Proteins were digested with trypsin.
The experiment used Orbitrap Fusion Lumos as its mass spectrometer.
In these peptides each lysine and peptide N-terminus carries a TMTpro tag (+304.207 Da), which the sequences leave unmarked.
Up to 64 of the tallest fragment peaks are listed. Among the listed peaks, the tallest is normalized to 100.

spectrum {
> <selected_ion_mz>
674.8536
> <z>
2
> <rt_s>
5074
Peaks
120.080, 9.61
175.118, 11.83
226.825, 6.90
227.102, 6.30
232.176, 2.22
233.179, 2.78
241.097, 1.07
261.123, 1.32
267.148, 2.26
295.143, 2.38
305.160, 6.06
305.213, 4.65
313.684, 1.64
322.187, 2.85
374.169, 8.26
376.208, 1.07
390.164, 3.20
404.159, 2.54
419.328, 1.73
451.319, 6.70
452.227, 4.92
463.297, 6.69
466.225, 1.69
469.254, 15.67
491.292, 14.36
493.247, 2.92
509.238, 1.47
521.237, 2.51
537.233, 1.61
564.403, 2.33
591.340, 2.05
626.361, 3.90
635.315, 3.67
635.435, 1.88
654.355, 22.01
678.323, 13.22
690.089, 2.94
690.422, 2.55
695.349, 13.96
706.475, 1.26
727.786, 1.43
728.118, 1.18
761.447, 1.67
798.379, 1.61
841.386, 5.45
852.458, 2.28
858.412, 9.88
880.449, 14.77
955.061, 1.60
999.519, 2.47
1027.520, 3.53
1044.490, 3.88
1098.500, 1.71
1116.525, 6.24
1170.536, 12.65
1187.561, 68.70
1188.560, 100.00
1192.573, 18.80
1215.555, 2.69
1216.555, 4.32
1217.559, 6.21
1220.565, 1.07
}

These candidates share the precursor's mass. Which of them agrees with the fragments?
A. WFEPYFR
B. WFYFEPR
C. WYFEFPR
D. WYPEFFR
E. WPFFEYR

D: WYPEFFR.

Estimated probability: 0.99
Fragment annotation:
654.355 → b2
469.254 → y3
880.449 → b4
491.292 → b1
695.349 → y5
678.323 → y5-NH3
175.118 → y1
858.412 → y6
120.080 → imm. F
374.169 → internal PEF
463.297 → a1
305.160 → y2-NH3
841.386 → y6-NH3
452.227 → y3-NH3
305.213 → tag ion
626.361 → a2
1027.520 → b5
390.164 → internal YPE
322.187 → y2
521.237 → internal PEFF
999.519 → a5
852.458 → a4
537.233 → internal YPEF